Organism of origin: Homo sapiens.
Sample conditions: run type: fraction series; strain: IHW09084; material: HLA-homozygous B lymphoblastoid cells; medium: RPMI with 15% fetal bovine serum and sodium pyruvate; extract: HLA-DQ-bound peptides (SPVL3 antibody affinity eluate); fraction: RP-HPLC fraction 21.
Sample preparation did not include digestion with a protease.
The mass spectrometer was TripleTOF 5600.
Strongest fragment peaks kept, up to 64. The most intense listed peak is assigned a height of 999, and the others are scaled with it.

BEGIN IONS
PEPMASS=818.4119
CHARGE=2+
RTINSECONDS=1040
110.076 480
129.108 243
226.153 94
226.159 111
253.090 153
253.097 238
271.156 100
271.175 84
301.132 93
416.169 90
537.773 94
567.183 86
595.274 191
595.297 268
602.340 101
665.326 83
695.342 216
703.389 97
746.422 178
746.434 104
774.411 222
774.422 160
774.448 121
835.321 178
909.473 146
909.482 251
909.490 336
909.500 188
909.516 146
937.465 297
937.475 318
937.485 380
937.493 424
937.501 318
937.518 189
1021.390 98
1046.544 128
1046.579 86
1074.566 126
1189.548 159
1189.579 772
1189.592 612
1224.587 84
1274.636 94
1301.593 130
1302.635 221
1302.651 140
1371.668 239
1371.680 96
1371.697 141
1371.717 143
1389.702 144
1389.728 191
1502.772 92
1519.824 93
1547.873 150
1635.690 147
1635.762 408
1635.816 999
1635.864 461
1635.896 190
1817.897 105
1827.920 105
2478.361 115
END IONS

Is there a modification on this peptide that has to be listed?
No modifications to list.

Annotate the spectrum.
602.340 b(5); 703.389 b(6) +T; 774.422 b(7) +A; 937.493 b(8) +Y; 1074.566 b(9) +H; 537.773 b(9)++; 1189.579 b(10) +D; 595.297 b(10)++; 1302.651 b(11) +I; 1389.702 b(12) +S; 695.342 b(12)++; 1502.772 b(13) +L; 1371.680 b(12)-H2O; 746.434 a(7); 909.490 a(8); 1635.816 precursor

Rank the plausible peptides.
FQRGLTAYHDISLD
Confidence in the match: very strong
Competing matches: none